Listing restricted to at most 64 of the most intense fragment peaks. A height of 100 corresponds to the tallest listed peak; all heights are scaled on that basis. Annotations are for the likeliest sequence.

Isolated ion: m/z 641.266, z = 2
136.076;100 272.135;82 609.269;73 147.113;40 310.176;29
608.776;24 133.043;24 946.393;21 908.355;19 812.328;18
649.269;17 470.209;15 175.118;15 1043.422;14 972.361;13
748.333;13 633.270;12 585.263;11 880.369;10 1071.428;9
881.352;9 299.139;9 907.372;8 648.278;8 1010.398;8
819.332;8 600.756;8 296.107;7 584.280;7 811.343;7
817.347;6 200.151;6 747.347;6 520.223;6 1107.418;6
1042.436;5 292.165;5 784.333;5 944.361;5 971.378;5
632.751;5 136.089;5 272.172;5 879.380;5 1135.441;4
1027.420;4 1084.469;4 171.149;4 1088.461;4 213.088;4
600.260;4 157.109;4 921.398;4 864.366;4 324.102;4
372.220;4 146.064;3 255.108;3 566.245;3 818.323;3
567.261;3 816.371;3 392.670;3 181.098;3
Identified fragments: 147.113 is y1+ +K, 310.176 is y2+ +Y, 470.209 is y3+ +C(+57.02), 633.270 is y4+ +Y, 1010.398 is y7+ +TM(+15.99)E, 272.135 is b2+ +RN(+0.98), 520.223 is b4+ +TM(+15.99), 649.269 is b5+ +E, 812.328 is b6+ +Y, 972.361 is b7+ +C(+57.02), 292.165 is y2-H2O+, 1107.418 is y8-H2O+, 255.108 is b2-NH3+, 585.263 is b5-CH4SO+, 748.333 is b6-CH4SO+, 908.355 is b7-CH4SO+, 1071.428 is b8-CH4SO+, 784.333 is a6+, 944.361 is a7+, 609.269 is p-CH4SO++, 632.751 is p-NH3++, 296.107 is int(YC(+57.02)-CO), 324.102 is int(YC(+57.02)), 133.043 is immonium C(cam), 136.076 is immonium Y
Best match: RN(+0.98)TM(+15.99)EYC(+57.02)YK, probability 99%
Modified residues: deamidation on N2, oxidation on M4 and carbamidomethylation on C7 | Elemental formula: C53H80N14O19S2 | Share of listed intensity explained: 67% | Backbone bonds with an ion: 6 of 8 | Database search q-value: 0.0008 | Precursor neutral mass: 1280.517 Da | Order not fixed by the main ion series: R1-N2, T3-M4

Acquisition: The sample under study is from Bombyx mori. The sample: material: whole animal; time: egg, freshly laid (white); stage: egg. Enzyme used for proteolysis: trypsin. Run on Orbitrap Exploris 480, fragmented with HCD.